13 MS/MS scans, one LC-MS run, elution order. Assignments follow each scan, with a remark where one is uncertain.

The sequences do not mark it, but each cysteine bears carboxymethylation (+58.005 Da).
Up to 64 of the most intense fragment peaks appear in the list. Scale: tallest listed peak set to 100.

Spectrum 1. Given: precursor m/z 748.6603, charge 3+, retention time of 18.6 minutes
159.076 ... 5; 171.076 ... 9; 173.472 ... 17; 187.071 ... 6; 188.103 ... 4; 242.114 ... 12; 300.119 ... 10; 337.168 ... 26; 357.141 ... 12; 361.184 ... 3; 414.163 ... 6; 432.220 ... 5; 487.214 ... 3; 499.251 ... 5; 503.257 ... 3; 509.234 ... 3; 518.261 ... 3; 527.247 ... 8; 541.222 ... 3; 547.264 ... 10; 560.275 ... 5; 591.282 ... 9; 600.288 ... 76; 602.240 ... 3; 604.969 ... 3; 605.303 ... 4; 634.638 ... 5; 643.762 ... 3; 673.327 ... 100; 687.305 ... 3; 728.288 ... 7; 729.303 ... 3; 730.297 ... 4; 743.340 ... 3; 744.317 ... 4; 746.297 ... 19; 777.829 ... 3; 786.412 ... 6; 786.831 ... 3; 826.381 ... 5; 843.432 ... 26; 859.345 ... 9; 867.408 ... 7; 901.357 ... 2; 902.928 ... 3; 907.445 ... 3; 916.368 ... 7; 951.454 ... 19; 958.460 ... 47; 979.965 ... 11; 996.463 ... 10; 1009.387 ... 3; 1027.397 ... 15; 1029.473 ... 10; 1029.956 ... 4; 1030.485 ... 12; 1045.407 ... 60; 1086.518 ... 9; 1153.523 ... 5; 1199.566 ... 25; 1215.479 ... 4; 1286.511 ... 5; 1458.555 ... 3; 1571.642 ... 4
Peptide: no confident match

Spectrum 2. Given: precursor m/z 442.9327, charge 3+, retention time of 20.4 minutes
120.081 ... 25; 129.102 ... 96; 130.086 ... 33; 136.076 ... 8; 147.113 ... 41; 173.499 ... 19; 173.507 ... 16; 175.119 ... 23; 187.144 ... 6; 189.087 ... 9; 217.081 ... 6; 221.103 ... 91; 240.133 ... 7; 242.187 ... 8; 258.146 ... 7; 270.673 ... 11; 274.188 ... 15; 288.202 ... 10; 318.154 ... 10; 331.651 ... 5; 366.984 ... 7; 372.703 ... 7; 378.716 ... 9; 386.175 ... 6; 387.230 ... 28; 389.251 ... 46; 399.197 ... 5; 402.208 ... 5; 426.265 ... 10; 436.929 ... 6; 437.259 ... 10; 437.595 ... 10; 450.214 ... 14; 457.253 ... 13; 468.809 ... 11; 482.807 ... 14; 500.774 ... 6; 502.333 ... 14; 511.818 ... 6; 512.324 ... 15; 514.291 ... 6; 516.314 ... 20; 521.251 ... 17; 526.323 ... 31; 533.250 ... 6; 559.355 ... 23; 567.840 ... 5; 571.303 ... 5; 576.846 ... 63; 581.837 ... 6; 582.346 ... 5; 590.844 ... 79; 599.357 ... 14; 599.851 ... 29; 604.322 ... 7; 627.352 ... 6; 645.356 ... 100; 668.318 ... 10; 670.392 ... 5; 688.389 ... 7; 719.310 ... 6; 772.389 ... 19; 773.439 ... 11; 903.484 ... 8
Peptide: unassigned

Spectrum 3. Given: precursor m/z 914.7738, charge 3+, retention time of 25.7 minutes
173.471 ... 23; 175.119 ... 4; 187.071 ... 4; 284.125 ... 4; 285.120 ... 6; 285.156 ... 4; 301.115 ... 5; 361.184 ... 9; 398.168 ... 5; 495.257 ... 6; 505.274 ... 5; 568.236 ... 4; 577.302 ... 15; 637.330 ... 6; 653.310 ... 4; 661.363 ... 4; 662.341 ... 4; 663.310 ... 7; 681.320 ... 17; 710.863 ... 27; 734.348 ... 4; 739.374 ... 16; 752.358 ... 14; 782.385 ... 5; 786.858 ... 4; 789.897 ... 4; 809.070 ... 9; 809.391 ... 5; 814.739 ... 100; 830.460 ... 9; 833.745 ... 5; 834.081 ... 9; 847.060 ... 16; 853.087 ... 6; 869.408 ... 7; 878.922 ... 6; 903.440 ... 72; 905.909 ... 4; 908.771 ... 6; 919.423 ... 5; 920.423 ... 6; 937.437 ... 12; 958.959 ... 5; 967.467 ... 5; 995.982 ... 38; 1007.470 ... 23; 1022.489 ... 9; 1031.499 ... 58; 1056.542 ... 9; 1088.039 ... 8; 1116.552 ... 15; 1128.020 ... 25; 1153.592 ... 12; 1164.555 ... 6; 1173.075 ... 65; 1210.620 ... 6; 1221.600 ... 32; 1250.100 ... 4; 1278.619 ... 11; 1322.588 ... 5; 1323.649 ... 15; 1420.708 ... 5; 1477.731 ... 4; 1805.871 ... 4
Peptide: unidentified

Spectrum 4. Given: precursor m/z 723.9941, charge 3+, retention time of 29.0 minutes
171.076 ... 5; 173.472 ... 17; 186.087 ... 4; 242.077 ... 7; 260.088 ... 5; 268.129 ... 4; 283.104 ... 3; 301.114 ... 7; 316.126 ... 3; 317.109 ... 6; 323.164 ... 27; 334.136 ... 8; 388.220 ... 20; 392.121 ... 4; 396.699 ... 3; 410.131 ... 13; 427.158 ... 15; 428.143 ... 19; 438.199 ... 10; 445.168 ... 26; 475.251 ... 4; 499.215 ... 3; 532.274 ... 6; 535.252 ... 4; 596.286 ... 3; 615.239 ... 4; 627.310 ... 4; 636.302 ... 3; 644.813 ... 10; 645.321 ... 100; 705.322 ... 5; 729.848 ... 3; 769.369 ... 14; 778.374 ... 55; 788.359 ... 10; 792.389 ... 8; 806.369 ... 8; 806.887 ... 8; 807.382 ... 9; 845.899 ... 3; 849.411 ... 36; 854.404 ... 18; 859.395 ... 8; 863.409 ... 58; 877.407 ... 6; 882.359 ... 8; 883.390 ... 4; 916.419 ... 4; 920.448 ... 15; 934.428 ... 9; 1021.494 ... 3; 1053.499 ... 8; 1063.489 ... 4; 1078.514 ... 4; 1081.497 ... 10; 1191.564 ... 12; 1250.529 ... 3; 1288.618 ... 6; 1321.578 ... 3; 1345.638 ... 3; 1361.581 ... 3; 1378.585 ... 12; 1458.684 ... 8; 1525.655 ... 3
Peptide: not identified

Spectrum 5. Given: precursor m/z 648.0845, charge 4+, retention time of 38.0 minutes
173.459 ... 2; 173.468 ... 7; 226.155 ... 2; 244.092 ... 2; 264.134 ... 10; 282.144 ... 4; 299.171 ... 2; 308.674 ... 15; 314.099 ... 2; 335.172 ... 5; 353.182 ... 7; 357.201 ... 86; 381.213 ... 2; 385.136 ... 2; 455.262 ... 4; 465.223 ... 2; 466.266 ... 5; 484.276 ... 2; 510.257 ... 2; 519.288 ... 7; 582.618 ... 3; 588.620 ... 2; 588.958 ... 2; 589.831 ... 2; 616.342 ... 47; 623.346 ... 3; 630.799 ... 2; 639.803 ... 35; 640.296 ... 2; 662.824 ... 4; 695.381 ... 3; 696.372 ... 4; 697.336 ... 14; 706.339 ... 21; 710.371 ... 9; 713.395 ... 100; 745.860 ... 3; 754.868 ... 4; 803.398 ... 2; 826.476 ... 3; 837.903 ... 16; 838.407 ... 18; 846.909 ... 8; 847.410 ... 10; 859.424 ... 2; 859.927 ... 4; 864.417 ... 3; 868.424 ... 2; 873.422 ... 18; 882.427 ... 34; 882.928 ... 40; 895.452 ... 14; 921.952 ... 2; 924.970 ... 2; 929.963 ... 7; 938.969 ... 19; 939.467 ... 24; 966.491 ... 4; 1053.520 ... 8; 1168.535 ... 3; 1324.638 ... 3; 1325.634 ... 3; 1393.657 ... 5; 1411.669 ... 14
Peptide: KPGTAPAKDEEEASPPSALPPGLSSR [fairly high, 90%]
Mods: none; Matched intensity: 82%; Backbone bonds with an ion: 12 of 25
Fragment annotation: b2 (226.16) | int. SPP-H2O (264.13) | int. SPP (282.14) | y6^2 (308.67) | int. ASPP (353.18) | y7^2 (357.20) | b5 (455.26) | int. PPSAL (466.27) | y5 (519.29) | b18^3 (588.62) | b18^3+i (588.96) | y12^2 (589.83) | y6 (616.34) | b7 (623.35) | b13^2 (662.82) | y7-H2O (695.38) | y7-NH3 (696.37) | b14-H2O^2 (697.34) | b14^2 (706.34) | y7 (713.40) | b15-H2O^2 (745.86) | b15^2 (754.87) | b16^2 (803.40) | y8 (826.48) | b17-H2O^2 (837.90) | b17-H2O^2+i (838.41) | b17^2 (846.91) | b17^2+i (847.41) | b18-H2O^2 (873.42) | b18^2 (882.43) | b18^2+i (882.93) | b19-H2O^2 (929.96) | b19^2 (938.97) | b19^2+i (939.47) | b13 (1324.64) | b13+i (1325.63) | b14-H2O (1393.66) | b14 (1411.67)

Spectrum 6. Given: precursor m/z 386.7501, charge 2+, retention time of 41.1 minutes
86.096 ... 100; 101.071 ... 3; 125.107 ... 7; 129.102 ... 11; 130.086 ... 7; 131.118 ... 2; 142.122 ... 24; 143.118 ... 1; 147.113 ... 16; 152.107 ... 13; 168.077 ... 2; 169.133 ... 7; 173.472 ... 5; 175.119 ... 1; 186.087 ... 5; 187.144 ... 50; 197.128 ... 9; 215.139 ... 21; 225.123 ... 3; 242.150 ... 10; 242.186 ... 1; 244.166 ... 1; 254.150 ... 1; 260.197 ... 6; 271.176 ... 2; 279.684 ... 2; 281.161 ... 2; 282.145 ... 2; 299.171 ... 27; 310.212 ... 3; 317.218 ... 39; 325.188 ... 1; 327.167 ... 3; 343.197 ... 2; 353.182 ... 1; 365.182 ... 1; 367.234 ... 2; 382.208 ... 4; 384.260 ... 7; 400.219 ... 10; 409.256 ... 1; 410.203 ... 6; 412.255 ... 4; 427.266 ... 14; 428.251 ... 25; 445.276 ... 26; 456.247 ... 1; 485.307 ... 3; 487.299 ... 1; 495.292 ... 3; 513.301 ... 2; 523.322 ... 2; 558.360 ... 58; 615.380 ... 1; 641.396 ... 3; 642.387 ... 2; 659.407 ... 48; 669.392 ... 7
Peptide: LTIQGLK [fairly high, 95%]
Mods: none; Matched intensity: 82%; Backbone bonds with an ion: 6 of 6
Fragment annotation: imm L/I (86.10) | imm Q (101.07) | y1-H2O (129.10) | y1-NH3 (130.09) | y1 (147.11) | int. QG (186.09) | a2 (187.14) | b2-H2O (197.13) | b2 (215.14) | int. IQ (242.15) | y2-H2O (242.19) | y2 (260.20) | y5^2 (279.68) | int. IQG (299.17) | b3-H2O (310.21) | y3 (317.22) | int. TIQ-H2O (325.19) | int. TIQ (343.20) | int. TIQG (400.22) | int. IQGL (412.26) | y4-H2O (427.27) | y4-NH3 (428.25) | y4 (445.28) | a5 (485.31) | b5-H2O (495.29) | b5 (513.30) | y5 (558.36) | y6-H2O (641.40) | y6-NH3 (642.39) | y6 (659.41)

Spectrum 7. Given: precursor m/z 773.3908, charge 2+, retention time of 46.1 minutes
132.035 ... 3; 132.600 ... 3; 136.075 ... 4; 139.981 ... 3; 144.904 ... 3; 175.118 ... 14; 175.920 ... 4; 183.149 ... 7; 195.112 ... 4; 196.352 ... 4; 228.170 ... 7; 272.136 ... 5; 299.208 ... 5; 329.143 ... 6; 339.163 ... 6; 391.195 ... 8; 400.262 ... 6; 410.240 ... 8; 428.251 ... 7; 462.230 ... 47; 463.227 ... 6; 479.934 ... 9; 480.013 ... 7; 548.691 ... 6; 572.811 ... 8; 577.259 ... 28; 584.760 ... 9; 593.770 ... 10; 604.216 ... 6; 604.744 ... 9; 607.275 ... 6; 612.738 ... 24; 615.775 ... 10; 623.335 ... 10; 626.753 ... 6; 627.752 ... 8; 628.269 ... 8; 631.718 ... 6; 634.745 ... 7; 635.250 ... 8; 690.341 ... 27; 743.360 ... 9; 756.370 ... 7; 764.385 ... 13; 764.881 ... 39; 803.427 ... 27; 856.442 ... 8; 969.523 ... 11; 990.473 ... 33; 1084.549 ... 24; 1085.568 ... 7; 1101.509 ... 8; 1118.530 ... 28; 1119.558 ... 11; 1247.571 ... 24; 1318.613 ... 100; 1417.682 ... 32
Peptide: no reliable match

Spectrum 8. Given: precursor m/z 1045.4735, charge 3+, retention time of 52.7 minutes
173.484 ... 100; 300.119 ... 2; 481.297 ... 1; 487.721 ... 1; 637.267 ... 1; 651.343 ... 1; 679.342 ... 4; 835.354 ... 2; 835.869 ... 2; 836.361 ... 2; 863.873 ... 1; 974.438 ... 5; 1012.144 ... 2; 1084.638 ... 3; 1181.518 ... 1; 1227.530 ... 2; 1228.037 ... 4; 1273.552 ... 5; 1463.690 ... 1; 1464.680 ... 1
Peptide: unknown

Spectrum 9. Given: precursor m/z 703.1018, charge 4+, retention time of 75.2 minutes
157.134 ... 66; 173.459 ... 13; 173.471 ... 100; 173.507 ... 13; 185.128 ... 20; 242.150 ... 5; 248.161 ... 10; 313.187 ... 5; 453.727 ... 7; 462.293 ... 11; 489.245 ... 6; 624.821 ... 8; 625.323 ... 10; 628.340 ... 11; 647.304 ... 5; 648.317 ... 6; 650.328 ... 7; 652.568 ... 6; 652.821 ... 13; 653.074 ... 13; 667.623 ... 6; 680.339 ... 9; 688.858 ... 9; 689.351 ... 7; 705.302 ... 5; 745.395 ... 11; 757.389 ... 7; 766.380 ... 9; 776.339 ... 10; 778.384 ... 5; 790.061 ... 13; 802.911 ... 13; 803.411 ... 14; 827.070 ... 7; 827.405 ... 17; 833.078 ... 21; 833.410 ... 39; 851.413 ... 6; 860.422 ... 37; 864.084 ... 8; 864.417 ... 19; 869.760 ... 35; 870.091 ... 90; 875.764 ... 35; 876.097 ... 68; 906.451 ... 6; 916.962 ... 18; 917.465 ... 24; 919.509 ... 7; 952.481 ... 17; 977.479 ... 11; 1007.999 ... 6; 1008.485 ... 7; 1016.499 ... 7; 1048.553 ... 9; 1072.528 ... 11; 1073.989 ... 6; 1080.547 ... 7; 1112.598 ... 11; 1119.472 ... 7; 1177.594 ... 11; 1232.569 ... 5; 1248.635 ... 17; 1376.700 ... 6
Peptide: ALQEAHQQALDDLQAEEDKVNTLTK isolated at M+1 [very low, 25%]
Fragment annotation: a2 (157.13) | b2 (185.13) | y2 (248.16) | b3 (313.19) | b8^2 (453.73) | y4 (462.29) | b9^2 (489.25) | b6 (650.33) | b7 (778.38) | y15-NH3^2 (851.41) | b8 (906.45) | b9 (977.48) | y22^2 (1248.64)

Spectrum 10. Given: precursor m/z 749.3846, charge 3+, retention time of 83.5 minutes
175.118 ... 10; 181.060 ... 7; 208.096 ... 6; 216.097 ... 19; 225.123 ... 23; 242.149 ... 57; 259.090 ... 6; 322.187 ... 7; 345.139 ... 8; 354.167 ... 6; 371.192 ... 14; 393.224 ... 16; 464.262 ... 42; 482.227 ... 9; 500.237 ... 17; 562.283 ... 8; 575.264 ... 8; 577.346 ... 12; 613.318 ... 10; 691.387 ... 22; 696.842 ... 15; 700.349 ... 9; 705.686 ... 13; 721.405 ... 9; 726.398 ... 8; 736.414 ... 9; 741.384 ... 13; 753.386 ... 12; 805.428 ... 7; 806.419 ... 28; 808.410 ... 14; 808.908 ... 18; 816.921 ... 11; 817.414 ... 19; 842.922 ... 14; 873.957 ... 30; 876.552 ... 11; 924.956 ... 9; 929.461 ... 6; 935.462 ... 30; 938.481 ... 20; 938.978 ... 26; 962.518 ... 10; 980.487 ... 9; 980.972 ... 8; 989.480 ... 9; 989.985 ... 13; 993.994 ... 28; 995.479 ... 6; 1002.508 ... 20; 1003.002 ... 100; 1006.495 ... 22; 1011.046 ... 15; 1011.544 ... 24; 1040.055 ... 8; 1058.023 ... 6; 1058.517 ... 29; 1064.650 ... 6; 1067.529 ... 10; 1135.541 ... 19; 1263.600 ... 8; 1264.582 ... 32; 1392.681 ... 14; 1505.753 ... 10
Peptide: no reliable match
Some peaks fit a peptide that may have been co-isolated: LQEEIQLKEEAENNLAAFR, charge 3, m/z 749.05; its peaks: y1 (175.12) | b2 (242.15) | y2 (322.19) | b3 (371.19) | y3 (393.22) | y4 (464.26) | b4 (500.24) | y5 (577.35) | b5 (613.32) | y6 (691.39) | y7 (805.43) | y11 (1263.60)

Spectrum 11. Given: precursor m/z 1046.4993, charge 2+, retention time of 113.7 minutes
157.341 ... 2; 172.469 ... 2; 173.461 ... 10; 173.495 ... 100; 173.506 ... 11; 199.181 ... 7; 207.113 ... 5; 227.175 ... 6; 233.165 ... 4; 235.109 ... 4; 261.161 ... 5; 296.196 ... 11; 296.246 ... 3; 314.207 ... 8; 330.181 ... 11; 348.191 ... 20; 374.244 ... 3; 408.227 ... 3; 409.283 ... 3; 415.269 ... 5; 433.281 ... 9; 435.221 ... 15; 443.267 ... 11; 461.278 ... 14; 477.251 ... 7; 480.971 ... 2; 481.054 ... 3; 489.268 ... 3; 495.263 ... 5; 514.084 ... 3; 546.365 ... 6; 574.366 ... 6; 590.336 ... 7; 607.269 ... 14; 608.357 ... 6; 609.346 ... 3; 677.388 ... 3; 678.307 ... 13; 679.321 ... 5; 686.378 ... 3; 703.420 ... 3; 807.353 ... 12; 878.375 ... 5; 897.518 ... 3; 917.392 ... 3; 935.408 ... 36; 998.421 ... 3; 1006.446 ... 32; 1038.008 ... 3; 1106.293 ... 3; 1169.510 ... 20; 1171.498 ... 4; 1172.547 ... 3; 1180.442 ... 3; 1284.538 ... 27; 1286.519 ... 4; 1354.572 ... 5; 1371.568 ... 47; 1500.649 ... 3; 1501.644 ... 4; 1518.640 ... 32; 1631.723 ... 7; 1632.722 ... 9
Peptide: unassigned
Some peaks fit a peptide that may have been co-isolated: LLSFLFSNYAGAEAGDSGGSK, charge 2, m/z 1046.01; its peaks: b2 (227.18) | b3 (314.21) | y5 (435.22) | b4 (461.28) | y7 (607.27) | y8 (678.31) | y9 (807.35) | y11 (935.41) | y12 (1006.45) | y13 (1169.51)

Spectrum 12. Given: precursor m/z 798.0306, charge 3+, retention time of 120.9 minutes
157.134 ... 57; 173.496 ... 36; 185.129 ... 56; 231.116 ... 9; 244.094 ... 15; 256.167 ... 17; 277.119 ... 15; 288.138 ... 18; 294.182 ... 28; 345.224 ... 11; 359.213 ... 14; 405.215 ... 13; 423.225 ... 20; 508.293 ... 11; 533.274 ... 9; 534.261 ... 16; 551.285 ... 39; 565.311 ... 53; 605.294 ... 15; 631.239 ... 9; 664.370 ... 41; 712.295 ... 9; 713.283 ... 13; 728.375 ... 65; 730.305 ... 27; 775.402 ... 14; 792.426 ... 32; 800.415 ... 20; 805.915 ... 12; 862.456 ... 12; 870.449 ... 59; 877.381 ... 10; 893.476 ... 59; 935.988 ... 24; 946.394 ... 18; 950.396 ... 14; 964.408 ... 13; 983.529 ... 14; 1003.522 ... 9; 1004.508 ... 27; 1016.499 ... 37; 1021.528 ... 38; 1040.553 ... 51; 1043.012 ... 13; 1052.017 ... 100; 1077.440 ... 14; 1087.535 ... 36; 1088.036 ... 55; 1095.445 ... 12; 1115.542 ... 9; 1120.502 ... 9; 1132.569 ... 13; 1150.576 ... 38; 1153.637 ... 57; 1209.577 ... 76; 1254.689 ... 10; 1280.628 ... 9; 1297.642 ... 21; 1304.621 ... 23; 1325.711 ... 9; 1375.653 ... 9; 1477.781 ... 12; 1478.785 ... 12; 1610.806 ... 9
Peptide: not identified

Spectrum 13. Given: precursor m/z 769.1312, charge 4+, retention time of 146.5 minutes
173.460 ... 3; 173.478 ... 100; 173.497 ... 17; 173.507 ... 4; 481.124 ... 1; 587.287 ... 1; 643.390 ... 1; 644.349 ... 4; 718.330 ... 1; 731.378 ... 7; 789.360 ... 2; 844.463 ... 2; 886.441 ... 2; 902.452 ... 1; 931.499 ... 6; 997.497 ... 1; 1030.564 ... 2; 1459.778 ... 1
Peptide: MGVEAVMALLEGTPDTPACVVSLSGNQAVR [fairly high, 90%]
Mods: only the fixed ones; Matched intensity: 18%; Backbone bonds with an ion: 10 of 29
Fragment annotation: b6 (587.29) | y6 (644.35) | b7 (718.33) | y7 (731.38) | b8 (789.36) | y8 (844.46) | y17^2 (886.44) | b9 (902.45) | y9 (931.50) | y10 (1030.56)

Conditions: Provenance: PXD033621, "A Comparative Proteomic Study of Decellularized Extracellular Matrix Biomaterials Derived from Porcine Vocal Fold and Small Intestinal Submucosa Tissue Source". The sample under study is from Sus scrofa. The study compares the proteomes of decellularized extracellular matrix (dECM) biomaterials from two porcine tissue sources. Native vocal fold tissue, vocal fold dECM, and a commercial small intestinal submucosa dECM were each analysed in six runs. Recorded for this sample: material: vocal fold; treatment: native (not decellularized). Proteins were cut into peptides with trypsin. Data acquired on Orbitrap Fusion.